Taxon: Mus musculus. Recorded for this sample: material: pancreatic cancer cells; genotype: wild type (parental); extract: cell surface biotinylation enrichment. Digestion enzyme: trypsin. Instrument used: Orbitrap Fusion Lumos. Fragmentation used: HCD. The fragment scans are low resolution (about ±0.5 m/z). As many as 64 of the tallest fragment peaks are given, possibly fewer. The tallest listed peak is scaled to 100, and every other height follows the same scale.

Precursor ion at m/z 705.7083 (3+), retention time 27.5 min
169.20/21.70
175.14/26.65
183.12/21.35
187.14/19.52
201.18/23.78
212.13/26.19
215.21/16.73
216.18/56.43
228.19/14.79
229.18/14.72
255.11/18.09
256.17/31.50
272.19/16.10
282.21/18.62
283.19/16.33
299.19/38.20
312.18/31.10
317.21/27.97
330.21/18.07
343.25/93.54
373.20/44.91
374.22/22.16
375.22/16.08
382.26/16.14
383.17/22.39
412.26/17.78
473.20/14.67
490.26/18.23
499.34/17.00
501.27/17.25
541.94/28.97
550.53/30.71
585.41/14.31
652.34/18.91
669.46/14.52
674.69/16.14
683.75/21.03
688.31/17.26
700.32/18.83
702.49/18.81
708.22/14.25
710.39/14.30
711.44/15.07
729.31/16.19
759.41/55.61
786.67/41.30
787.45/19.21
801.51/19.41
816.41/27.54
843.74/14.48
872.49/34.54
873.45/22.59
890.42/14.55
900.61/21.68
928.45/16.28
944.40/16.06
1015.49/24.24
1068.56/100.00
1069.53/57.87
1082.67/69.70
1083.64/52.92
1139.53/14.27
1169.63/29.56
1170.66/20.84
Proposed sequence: SQTLNPASFSPLATQAKPEK - 99%
Formula: C93H151N25O31
Theoretical neutral mass: 2114.1008 Da
Mass error: +1.1 ppm
Matched intensity: 37%
Source protein: Afadin (Afdn, Q9QZQ1)
Location: 1445-1464
Observed mass: 2114.103 Da
Labelled peaks: 187.14 (y3^2+) | 216.18 (b2) | 299.19 (b3-18) | 317.21 (b3) | 373.20 (y3) | 412.26 (b4-18) | 501.27 (y4) | 541.94 (y10^2+) | 585.41 (y11^2+) | 702.49 (y13^2+) | 786.67 (y15^2+) | 801.51 (y7) | 843.74 (y16^2+) | 872.49 (y8) | 873.45 (y8 13C) | 928.45 (b9-18) | 1015.49 (b10-18) | 1082.67 (y10) | 1083.64 (y10 13C) | 1169.63 (y11) | 1170.66 (y11 13C)